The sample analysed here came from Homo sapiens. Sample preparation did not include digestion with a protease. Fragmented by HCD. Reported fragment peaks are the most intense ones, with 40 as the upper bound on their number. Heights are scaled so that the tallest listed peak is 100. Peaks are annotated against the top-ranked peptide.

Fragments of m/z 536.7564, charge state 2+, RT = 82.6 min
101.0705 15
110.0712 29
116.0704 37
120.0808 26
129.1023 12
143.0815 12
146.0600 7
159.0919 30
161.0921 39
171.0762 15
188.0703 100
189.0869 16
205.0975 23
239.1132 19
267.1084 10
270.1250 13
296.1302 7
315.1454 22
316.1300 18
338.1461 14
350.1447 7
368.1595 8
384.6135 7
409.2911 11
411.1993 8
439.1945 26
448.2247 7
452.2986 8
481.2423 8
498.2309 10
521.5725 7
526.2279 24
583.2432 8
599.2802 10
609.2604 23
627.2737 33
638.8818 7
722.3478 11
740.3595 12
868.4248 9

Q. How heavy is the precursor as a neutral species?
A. 1071.498 Da [(m/z − 1.00728) × 2].

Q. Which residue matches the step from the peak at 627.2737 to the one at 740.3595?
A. A gap of 113.0858 fits leucine or isoleucine (L/I), residue mass 113.0841.

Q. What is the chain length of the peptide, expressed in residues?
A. Residues: 9.

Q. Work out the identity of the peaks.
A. y1+ +W 205.0975, b2+ +ST 189.0869, b5+ +AEH 526.2279, b6+ +T 627.2737, b7+ +L 740.3595, b8+ +Q 868.4248, y2-H2O+ 315.1454, y2-NH3+ 316.1300, b2-H2O+ 171.0762, b6-H2O+ 609.2604, b7-H2O+ 722.3478, a2+ 161.0921, a5+ 498.2309, a6+ 599.2802, internal AEH 338.1461, internal EHT-H2O 350.1447, internal EHT 368.1595, internal TAEH 439.1945, internal EHTL 481.2423, Q immonium 101.0705, H immonium 110.0712, W immonium 159.0919

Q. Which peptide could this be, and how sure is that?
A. STAEHTLQW - secure

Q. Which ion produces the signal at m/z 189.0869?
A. The ion b2+ gives the peak at m/z 189.0869; it corresponds to the first 2 residues (ST), charge 1+.

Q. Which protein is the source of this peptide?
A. Ubiquitin-like modifier-activating enzyme 7 (UBA7, P41226), residues 606 to 614.

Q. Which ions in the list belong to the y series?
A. y1.